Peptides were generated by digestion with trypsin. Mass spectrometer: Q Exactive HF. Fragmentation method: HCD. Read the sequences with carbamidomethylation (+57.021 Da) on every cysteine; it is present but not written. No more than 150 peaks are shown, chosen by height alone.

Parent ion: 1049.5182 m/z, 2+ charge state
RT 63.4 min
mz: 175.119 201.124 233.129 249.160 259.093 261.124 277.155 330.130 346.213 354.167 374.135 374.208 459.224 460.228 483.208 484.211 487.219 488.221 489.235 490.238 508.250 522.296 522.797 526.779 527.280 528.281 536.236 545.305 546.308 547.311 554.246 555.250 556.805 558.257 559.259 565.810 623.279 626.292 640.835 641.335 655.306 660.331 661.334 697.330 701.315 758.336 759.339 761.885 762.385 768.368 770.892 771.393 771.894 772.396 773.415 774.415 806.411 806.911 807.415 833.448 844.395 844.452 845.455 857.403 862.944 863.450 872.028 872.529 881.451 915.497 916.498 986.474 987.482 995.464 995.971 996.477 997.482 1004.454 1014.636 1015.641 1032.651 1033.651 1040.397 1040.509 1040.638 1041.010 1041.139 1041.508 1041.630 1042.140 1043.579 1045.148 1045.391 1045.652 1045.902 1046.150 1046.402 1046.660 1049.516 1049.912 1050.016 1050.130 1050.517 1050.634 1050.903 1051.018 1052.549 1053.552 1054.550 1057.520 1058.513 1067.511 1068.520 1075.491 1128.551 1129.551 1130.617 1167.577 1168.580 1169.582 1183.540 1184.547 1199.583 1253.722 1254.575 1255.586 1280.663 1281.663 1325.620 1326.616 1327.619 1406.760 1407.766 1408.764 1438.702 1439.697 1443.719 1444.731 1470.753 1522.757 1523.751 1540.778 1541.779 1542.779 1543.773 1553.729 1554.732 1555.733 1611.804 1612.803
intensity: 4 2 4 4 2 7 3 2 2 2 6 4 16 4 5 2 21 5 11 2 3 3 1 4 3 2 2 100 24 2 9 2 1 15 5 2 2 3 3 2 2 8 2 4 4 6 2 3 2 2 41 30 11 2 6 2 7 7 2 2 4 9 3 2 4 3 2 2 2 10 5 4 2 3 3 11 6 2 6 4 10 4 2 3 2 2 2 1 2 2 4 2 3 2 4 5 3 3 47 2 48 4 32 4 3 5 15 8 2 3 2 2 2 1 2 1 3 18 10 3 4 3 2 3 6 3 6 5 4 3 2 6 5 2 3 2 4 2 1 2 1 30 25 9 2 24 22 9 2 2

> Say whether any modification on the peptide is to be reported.
Yes, list cyclisation to pyroglutamate on the N-terminus.

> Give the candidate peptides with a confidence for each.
{"[Gln->pyro-Glu]-QFDLAPYIDHAALDPATTR": 0.99}

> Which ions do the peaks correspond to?
175.119 y1, 233.129 internal-PY-CO, 249.160 internal-YI-CO, 261.124 internal-PY, 277.155 internal-YI, 374.135 b3, 374.208 internal-PYI, 459.224 a4, 460.228 a4 13C, 487.219 b4, 488.221 b4 13C, 489.235 internal-PYID, 490.238 internal-PYID 13C, 526.779 y10++, 527.280 y10++ 13C, 545.305 y5, 546.308 y5 13C, 547.311 y5 13C2, 558.257 b5, 559.259 b5 13C, 626.292 internal-PYIDH, 640.835 y12++, 641.335 y12++ 13C, 655.306 b6, 660.331 y6, 661.334 y6 13C, 697.330 internal-PYIDHA, 761.885 y14-H2O++, 762.385 y14-H2O++ 13C, 768.368 b14-H2O++, 770.892 y14++, 771.393 y14++ 13C, 771.894 y14++ 13C2, 772.396 y14++ 13C3, 773.415 y7, 774.415 y7 13C, 806.411 y15++, 806.911 y15++ 13C, 807.415 y15++ 13C2, 844.452 y8, 845.455 y8 13C, 915.497 y9, 916.498 y9 13C, 1040.509 precursor-H2O++, 1041.010 precursor-H2O++ 13C, 1041.508 precursor-H2O++ 13C2, 1049.516 precursor++, 1050.016 precursor++ 13C, 1050.517 precursor++ 13C2, 1051.018 precursor++ 13C3, 1052.549 y10, 1053.552 y10 13C, 1054.550 y10 13C2, 1167.577 y11, 1168.580 y11 13C, 1169.582 y11 13C2, 1183.540 b10, 1184.547 b10 13C, 1254.575 b11, 1255.586 b11 13C, 1280.663 y12, 1281.663 y12 13C, 1325.620 b12, 1326.616 b12 13C, 1327.619 b12 13C2, 1438.702 b13, 1439.697 b13 13C, 1443.719 y13, 1444.731 y13 13C, 1522.757 y14-H2O, 1523.751 y14-H2O 13C, 1540.778 y14, 1541.779 y14 13C, 1542.779 y14 13C2, 1543.773 y14 13C3, 1553.729 b14, 1554.732 b14 13C, 1555.733 b14 13C2, 1611.804 y15, 1612.803 y15 13C

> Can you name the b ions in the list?
b3, b4, b5, b6, b10, b11, b12, b13 and b14.